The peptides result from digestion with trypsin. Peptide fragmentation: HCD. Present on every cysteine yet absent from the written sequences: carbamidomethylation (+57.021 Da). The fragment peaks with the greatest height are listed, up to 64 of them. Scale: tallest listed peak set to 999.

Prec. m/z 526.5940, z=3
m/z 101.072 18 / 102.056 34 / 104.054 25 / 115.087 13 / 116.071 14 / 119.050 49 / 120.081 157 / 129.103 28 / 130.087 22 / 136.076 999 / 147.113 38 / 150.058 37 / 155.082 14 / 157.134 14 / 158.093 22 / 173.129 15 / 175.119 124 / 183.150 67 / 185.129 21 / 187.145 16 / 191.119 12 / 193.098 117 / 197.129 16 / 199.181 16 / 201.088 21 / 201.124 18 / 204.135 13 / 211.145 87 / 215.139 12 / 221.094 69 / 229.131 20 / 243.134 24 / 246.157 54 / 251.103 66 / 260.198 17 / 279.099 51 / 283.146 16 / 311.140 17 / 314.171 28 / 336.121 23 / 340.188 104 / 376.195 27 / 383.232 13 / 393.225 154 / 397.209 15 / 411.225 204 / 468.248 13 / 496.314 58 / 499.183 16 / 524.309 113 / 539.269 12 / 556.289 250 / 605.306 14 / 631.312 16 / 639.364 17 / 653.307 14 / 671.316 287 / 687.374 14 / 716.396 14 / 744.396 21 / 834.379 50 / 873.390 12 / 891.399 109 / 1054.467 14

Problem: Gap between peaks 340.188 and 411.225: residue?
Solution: The observed gap, 71.037, agrees with the residue mass of alanine (A), 71.037.

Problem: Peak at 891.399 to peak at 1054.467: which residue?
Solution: Measured gap 163.068 versus residue mass 163.063: a match to tyrosine (Y).

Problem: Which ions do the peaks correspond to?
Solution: [(175.119, "y1"), (246.157, "y2"), (393.225, "y3"), (556.289, "y4"), (671.316, "y5"), (834.379, "y6"), (891.399, "y7"), (1054.467, "y8"), (211.145, "b2"), (340.188, "b3"), (411.225, "b4"), (524.309, "b5"), (687.374, "b6"), (744.396, "b7"), (158.093, "y1-NH3"), (229.131, "y2-NH3"), (376.195, "y3-NH3"), (653.307, "y5-H2O"), (873.390, "y7-H2O"), (183.150, "a2"), (383.232, "a4"), (496.314, "a5"), (716.396, "a7"), (157.134, "internal AL-CO"), (185.129, "internal AL"), (193.098, "internal YG-CO"), (201.088, "internal EA"), (215.139, "internal LE-CO"), (221.094, "internal YG"), (243.134, "internal LE"), (251.103, "internal YD-CO"), (279.099, "internal YD"), (283.146, "internal YF-CO"), (311.140, "internal YF"), (314.171, "internal LEA"), (336.121, "internal GYD"), (499.183, "internal YGYD"), (102.056, "imm. E"), (120.081, "imm. F"), (136.076, "imm. Y")]

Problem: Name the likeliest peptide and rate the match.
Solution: PLEALYGYDYFAR - 0.99